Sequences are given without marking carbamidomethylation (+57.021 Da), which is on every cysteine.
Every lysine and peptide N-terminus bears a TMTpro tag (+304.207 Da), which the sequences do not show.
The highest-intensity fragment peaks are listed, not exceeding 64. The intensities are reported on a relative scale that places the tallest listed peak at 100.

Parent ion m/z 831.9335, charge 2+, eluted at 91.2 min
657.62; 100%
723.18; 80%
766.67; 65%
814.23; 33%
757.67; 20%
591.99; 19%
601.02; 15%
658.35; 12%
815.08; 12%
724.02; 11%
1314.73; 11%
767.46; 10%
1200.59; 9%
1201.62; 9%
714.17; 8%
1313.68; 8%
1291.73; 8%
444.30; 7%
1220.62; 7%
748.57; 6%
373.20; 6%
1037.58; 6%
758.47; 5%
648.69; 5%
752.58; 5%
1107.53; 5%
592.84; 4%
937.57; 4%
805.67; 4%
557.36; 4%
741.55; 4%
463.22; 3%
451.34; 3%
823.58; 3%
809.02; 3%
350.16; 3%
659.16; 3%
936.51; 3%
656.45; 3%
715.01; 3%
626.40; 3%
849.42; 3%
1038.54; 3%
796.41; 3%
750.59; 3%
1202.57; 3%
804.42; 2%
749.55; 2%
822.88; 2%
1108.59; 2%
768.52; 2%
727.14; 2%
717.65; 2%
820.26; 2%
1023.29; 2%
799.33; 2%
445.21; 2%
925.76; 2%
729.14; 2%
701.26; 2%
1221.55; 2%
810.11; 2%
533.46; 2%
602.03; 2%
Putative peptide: LDTNTSTYLMSL
Est. probability: 90%
Molecular formula: C66[13C]7H120N14[15N]2O25S
Calculated monoisotopic mass: 1661.8507 Da
Intensity explained: 16%
Bond coverage: 5 of 11
Protein's organism: Homo sapiens
Precursor neutral mass: 1661.852 Da
Residues whose order the peaks leave open: L1-T5, M10-L12
Assignments: y3+ 350.16; y4+ 463.22; y5+ 626.40; y7-H2O+ 796.41; y7+ 814.23; y7+ 13C 815.08; parent-H2O++ 822.88; b5+ 849.42; b6+ 936.51; b7+ 1037.58; b7+ 13C 1038.54; b8+ 1200.59; b9+ 1313.68

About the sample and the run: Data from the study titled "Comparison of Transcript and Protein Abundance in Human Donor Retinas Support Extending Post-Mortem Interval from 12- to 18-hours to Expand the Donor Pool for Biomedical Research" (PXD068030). Taxonomy: Homo sapiens. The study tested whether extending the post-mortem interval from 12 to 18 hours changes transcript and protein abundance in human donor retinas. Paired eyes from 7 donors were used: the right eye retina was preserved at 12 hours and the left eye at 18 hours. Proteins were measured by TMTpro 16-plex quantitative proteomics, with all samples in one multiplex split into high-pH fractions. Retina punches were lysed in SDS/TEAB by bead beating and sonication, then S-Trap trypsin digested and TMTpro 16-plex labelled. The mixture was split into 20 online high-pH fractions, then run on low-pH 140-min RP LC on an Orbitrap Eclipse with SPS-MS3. Recorded for this sample: material: retina (macular punch inferior to fovea); mixed in multiplex: post-mortem interval 12 h and 18 h, 7 donors; fraction: high pH fraction 26% acetonitrile. Cleaved with trypsin. Mass spectrometer: Orbitrap Eclipse. Fragmentation method: CID. The fragment scans are low resolution (about ±0.5 m/z).